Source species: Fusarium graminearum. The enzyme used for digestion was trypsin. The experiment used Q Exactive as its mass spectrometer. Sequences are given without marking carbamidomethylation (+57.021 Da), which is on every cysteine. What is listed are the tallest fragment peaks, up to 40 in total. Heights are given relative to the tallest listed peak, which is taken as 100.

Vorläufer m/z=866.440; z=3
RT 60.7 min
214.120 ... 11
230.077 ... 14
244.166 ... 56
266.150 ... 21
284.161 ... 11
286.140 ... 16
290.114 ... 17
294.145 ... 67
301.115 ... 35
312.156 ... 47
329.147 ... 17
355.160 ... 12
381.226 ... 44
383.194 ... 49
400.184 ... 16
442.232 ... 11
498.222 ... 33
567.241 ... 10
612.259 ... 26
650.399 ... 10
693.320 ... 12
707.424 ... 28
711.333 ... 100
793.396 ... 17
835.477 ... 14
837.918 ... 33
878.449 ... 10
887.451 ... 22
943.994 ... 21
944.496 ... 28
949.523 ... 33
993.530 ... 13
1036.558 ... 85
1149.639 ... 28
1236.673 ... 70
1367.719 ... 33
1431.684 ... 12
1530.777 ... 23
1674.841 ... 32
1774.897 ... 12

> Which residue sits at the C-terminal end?
The residue is lysine (K).

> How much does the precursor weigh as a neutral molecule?
2596.298 Da, calculated as (m/z − 1.00728) × 3.

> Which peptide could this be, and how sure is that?
(pyro)-QTVADNVLVGSYMSLSNQGGLVHPK, probability 0.99

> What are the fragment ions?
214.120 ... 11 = internal-NV
230.077 ... 14 = internal-DN
244.166 ... 56 = y2
266.150 ... 21 = n/a
284.161 ... 11 = a3
286.140 ... 16 = internal-VAD
290.114 ... 17 = n/a
294.145 ... 67 = b3-H2O
301.115 ... 35 = internal-ADN
312.156 ... 47 = b3
329.147 ... 17 = internal-DNV
355.160 ... 12 = n/a
381.226 ... 44 = y3
383.194 ... 49 = b4
400.184 ... 16 = internal-VADN
442.232 ... 11 = internal-DNVL
498.222 ... 33 = b5
567.241 ... 10 = n/a
612.259 ... 26 = b6
650.399 ... 10 = y6
693.320 ... 12 = b7-H2O
707.424 ... 28 = y7
711.333 ... 100 = b7
793.396 ... 17 = n/a
835.477 ... 14 = y8
837.918 ... 33 = y16²⁺
878.449 ... 10 = y17-H2O²⁺
887.451 ... 22 = y17²⁺
943.994 ... 21 = y18²⁺
944.496 ... 28 = y18²⁺ M+1
949.523 ... 33 = y9
993.530 ... 13 = y19²⁺
1036.558 ... 85 = y10
1149.639 ... 28 = y11
1236.673 ... 70 = y12
1367.719 ... 33 = y13
1431.684 ... 12 = n/a
1530.777 ... 23 = y14
1674.841 ... 32 = y16
1774.897 ... 12 = n/a